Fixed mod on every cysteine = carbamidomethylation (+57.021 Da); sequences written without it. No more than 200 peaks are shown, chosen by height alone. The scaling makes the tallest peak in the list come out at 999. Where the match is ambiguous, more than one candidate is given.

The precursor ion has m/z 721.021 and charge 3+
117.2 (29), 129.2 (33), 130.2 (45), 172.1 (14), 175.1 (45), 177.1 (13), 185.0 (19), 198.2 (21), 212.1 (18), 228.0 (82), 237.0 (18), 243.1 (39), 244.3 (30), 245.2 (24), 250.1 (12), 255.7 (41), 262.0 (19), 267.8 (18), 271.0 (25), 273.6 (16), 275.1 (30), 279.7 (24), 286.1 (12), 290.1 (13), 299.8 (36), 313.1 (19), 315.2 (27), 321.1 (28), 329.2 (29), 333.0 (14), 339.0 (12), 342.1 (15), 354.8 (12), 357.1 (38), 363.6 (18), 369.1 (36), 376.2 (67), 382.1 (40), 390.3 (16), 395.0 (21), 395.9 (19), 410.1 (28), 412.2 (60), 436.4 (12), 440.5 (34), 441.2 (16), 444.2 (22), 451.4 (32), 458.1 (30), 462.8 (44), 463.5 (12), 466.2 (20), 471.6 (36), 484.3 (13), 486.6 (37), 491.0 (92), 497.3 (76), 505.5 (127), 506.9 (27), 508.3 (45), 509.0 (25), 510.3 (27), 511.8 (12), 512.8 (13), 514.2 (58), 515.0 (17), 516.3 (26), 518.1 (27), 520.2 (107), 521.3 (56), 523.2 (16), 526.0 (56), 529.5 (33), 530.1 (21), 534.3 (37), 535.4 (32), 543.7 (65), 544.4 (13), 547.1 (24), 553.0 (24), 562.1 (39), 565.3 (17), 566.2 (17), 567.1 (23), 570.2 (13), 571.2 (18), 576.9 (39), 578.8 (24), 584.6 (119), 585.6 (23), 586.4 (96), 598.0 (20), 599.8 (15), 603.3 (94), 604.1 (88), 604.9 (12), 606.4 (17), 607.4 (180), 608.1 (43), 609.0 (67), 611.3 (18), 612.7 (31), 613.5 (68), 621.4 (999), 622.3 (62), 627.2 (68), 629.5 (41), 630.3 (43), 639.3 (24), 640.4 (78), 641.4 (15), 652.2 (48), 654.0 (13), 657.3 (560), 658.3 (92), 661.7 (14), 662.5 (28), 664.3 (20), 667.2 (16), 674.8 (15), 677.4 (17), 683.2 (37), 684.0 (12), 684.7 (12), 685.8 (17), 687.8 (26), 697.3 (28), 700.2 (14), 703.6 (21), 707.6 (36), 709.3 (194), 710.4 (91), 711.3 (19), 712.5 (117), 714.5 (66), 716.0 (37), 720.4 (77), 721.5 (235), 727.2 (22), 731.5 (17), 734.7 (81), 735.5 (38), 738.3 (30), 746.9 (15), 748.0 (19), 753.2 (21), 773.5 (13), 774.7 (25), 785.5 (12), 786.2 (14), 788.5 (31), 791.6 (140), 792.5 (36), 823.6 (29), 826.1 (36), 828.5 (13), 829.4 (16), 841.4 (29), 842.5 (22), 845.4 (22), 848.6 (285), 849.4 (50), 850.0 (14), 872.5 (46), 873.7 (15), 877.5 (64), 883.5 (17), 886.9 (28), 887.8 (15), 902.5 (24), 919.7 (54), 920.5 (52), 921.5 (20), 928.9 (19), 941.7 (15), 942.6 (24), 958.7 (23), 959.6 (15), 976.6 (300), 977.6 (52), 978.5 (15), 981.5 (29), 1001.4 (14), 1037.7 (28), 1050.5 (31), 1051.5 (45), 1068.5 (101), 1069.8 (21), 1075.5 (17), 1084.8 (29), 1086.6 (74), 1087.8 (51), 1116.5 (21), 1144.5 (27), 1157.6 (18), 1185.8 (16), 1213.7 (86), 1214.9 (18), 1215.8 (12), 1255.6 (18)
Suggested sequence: DRNEAAPSTGSVGAGGLTGSGATK
Estimated probability: 0.99
Modified residues: none; Elemental formula: C86H145N29O36; Monoisotopic mass: 2160.0407 Da; Share of listed intensity explained: 35%; Bond coverage: 11 of 23; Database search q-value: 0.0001; Protein: Uncharacterized protein (TK0001_3558, A0A2N9ASL3); Location: 39-62; Taxon: Methylorubrum extorquens; Precursor neutral mass: 2160.041 Da; Residues the ladder does not order: D1-A5, A6-T9, G10-S11, G19-S20, G21-K24
Matched peaks: y4 376.2; y6 520.2; b12-H2O++ 584.6; b5 586.4; y7-H2O 603.3; y7 621.4; y7 M+1 622.3; b6 or b14++ 657.3; y8 734.7; y8 M+1 735.5; y9 791.6; y9 M+1 792.5; y10 848.6; y11 919.7; b9 942.6; y12 976.6; y12 M+1 977.6; b11-H2O 1068.5; b11 1086.6

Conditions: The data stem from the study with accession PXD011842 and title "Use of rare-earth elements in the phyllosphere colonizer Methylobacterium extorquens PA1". The sample was prepared from Methylorubrum extorquens PA1. Sample conditions: strain: PA1; material: bacterial cells. The peptides result from digestion with trypsin. Fragment spectra were generated by HCD and measured on Orbitrap Fusion. Fragments were measured at unit resolution, so match them within 0.5 m/z.